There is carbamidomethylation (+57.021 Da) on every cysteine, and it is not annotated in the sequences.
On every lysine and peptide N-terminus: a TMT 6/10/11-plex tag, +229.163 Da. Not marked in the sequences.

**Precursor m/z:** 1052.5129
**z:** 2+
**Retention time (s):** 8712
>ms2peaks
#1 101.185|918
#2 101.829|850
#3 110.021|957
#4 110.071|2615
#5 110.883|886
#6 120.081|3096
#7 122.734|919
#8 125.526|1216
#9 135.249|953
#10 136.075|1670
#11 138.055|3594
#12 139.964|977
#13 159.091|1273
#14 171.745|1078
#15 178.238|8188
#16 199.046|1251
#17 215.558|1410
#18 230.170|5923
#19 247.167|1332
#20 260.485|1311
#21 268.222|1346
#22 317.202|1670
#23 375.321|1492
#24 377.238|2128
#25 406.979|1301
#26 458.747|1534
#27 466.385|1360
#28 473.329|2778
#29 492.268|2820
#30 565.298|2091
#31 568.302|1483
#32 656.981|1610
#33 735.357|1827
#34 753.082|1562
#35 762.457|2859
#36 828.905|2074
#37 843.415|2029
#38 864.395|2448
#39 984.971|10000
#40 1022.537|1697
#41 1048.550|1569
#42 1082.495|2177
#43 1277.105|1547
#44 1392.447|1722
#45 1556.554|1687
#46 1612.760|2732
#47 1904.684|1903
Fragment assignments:
1022.54 → y9
1612.76 → y15
377.24 → b1
492.27 → b2
735.36 → b5
864.40 → b6
1082.50 → b8
120.08 → imm F
230.17 → intact tag
Candidate: FDGGEEAFISGEFNSLR
Confidence: highly likely
Chemical formula: C91[13C]4H139N22[15N]O31; Bond coverage: 5 of 16; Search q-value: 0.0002; From protein: 2,4-dienoyl-CoA reductase 1 (NADK, A0ABI7YMC4); Residues: 496-512; Organism: Felis catus

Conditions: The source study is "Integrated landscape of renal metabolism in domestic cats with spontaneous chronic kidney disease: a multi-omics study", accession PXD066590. Origin (species): Felis catus. Sample details: material: kidney medulla. The sample was digested using trypsin. Instrument = Orbitrap Fusion Lumos.